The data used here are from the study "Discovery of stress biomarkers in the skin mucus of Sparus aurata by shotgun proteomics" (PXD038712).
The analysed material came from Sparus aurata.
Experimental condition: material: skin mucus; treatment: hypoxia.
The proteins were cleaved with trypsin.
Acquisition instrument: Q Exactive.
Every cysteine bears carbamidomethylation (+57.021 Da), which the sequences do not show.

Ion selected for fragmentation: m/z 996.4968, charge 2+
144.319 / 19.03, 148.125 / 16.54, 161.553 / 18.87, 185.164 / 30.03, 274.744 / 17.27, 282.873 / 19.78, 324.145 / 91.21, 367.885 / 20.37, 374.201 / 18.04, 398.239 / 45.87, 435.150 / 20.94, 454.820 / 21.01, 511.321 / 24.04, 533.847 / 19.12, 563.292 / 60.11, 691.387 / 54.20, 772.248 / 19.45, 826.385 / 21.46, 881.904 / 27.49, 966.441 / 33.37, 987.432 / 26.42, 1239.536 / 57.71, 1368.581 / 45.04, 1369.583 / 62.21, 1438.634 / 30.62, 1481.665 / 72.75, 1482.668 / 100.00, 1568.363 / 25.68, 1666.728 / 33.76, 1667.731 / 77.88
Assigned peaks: y5 at 563.292, y6 at 691.387, y8 at 966.441, y11 at 1239.536, y12 at 1368.581, y13 at 1481.665, y15 2+ at 826.385, b4 at 398.239, b5 at 511.321, y16-NH3 2+ at 881.904, a2 at 185.164, y12 isotope at 1369.583, y13 isotope at 1482.668
Top candidate: VLQGILETGDCDKPSGFR
Match probability: 90%
Mods: only the fixed ones
Theoretical neutral mass: 1990.9782 Da
Precursor mass error: +0.4 ppm
Bonds covered: 8 of 17
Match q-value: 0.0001
Protein: PDZ and LIM domain 1 (elfin) (PDLIM1, A0A671XU00)
Precursor neutral mass: 1990.979 Da